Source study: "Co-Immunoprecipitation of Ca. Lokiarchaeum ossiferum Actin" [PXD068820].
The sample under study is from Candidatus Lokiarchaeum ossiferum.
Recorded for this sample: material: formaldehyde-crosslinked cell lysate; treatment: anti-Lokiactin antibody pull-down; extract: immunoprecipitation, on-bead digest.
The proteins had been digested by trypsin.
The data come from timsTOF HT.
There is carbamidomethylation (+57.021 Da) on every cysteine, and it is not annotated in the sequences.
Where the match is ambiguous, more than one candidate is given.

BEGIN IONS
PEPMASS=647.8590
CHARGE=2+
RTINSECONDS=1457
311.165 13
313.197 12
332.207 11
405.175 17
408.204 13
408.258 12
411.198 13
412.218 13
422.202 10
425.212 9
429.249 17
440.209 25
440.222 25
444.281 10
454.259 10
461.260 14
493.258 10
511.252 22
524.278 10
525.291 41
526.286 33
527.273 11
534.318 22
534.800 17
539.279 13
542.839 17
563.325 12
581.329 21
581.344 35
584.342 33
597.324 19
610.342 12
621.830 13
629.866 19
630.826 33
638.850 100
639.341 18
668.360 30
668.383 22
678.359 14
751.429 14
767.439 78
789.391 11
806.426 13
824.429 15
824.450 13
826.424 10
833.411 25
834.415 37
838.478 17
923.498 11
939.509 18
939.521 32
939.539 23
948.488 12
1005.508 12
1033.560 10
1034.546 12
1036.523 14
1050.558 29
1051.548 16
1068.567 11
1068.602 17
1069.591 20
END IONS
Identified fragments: SHLS internal at 425.21, b4-NH3 at 440.21, y4 at 444.28, y9-H2O 2+ at 461.26, b5-NH3 at 511.25, y10-H2O 2+ at 525.29, b10 2+ at 526.29, y5-H2O at 563.33, y5 at 581.34, precursor-H2O 2+ at 638.85, precursor-NH3 2+ at 639.34, y6 at 668.38, y7 at 767.44, b8-H2O at 833.41, b8-NH3 at 834.42, y8 at 838.48, y9 at 939.52, b10-H2O at 1033.56, b10-NH3 at 1034.55, y10-NH3 at 1050.56, b10 at 1051.55
Proposed sequence: QVQTAVSHLSPK
Probability correct: 99%
Modified residues: none | Monoisotopic mass: 1293.7041 Da | Explained intensity: 47% | Backbone bonds with an ion: 7 of 11 | Protein: PIN domain-containing protein (NEF87_001408, A0ABY6HP72) | Residues the ladder does not order: Q1-Q3, L9-S10, P11-K12